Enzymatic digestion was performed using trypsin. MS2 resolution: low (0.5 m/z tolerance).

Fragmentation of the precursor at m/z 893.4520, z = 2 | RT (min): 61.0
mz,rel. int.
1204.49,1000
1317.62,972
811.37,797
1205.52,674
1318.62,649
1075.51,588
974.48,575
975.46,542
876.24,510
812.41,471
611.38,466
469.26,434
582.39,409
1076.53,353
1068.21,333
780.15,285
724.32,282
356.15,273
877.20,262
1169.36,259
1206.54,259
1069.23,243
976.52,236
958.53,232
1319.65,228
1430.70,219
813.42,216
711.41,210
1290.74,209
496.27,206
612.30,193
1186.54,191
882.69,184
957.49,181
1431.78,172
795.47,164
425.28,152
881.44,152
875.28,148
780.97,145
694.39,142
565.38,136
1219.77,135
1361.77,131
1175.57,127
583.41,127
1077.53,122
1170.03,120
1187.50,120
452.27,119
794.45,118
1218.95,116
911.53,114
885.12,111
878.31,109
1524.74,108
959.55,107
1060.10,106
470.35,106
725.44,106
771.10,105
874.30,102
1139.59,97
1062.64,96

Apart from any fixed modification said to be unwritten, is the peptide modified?
Modifications to report: none.

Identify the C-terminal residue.
Lysine (K).

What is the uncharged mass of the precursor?
The neutral mass is 1784.889 Da, from (m/z − 1.00728) × 2.

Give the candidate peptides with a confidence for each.
LNQIIETYSLDAYDK [99%]

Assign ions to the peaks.
y10 (1204.49) | y11 (1317.62) | y7 (811.37) | y10 13C (1205.52) | y11 13C (1318.62) | y9 (1075.51) | y8 (974.48) | y5 (611.38) | b4 (469.26) | b5 (582.39) | y9 13C (1076.53) | y13++ (780.15) | y6 (724.32) | b3 (356.15) | b8-NH3 (958.53) | y12 (1430.70) | b6 (711.41) | b11 (1290.74) | y4 (496.27) | y5 13C (612.30) | y10-H2O (1186.54) | b8-H2O (957.49) | y12 13C (1431.78) | b7-NH3 (795.47) | y3 (425.28) | b6-NH3 (694.39) | b5-NH3 (565.38) | b12 (1361.77) | b10 (1175.57) | b5 13C (583.41) | b4-NH3 (452.27) | b7-H2O (794.45) | b13 (1524.74) | b8-NH3 13C (959.55) | b4 13C (470.35) | y6 13C (725.44) | b9 (1062.64)

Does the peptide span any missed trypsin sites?
Missed cleavages: none.

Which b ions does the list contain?
b3, b4, b5, b6, b9, b10, b11, b12 and b13.

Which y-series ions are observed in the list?
y3, y4, y5, y6, y7, y8, y9, y10, y11, y12 and y13.

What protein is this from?
Glycoside hydrolase family 73 protein (NCTC8181_01475, X5K083, Streptococcus agalactiae), residues 180 to 194.